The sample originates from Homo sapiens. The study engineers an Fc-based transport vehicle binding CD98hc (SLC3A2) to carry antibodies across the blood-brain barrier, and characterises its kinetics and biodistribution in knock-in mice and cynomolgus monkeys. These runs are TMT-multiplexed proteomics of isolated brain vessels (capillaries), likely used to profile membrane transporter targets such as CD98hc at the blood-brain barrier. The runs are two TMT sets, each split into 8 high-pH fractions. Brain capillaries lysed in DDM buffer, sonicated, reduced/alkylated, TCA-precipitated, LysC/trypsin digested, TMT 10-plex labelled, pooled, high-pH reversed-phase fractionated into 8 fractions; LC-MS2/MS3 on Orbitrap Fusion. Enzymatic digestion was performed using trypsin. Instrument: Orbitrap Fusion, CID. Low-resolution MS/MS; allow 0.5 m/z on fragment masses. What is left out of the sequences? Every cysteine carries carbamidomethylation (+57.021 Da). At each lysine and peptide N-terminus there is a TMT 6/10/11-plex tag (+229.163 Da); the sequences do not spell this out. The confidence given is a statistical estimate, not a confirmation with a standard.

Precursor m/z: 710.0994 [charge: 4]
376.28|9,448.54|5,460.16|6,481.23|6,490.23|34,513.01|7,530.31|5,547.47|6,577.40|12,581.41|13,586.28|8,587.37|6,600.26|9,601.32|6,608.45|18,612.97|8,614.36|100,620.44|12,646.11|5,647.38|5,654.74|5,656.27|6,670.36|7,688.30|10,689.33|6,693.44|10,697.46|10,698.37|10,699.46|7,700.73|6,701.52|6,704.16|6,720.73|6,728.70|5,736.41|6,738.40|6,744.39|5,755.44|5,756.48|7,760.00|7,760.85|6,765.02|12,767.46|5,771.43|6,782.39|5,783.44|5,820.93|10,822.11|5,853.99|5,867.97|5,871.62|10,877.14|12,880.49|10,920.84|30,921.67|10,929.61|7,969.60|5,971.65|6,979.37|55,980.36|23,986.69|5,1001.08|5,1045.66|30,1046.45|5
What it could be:
#1 AASGPGPEQEASFTVTVPPSEGSSYR (60%)
Observed mass: 2836.368 Da
Fragment matches:
- 490.23: y(9)^2+
- 577.40: b(10)^2+
- 670.36: b(6)
- 767.46: b(7)
- 820.93: b(15)-18^2+
- 871.62: b(16)-18^2+
- 880.49: b(16)^2+
- 920.84: b(17)-18^2+
- 971.65: y(18)^2+
- 979.37: y(9)
- 980.36: y(9) 13C